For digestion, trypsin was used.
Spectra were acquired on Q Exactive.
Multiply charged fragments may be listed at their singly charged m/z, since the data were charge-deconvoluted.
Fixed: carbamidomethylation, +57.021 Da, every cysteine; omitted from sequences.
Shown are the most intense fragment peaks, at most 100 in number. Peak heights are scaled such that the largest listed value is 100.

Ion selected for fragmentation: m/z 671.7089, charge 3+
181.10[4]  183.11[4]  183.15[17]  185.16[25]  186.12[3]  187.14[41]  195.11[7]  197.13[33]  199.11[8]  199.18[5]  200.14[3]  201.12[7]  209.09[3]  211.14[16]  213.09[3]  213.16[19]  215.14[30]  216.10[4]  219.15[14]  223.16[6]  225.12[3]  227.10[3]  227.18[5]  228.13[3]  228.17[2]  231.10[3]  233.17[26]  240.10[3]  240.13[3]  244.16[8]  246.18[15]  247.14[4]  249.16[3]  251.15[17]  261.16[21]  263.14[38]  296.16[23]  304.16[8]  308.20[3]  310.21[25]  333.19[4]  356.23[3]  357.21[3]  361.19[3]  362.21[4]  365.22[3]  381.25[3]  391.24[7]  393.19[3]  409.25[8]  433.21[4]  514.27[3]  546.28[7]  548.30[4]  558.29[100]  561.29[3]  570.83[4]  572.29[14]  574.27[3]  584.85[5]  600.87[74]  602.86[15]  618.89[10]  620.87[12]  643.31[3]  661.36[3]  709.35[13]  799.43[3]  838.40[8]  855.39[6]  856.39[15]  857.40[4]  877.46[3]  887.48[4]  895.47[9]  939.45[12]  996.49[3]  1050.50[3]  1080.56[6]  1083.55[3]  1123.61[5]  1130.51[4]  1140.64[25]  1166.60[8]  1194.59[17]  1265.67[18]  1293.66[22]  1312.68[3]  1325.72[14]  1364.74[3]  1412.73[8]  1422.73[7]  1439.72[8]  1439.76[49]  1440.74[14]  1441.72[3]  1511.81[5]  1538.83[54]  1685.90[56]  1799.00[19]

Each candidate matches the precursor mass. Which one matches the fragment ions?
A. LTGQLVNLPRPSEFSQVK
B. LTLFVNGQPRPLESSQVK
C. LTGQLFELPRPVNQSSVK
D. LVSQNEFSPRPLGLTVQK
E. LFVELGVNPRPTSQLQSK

B, i.e. LTLFVNGQPRPLESSQVK.

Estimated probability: 99%
Fragment annotation:
y15 1685.90
y14 1538.83
y13 1439.76
a2 187.14
b2-H2O 197.13
b2 215.14
y10 1140.64
b3-H2O 310.21
y16 1799.00
y2 246.18
y12 1325.72
y13-NH3 1422.73
y10-NH3 1123.61
y5 548.30
y10^2 570.83
y8 887.48
int(TLF) 362.21
y3-H2O 356.23
y3-NH3 357.21
y2-H2O 228.17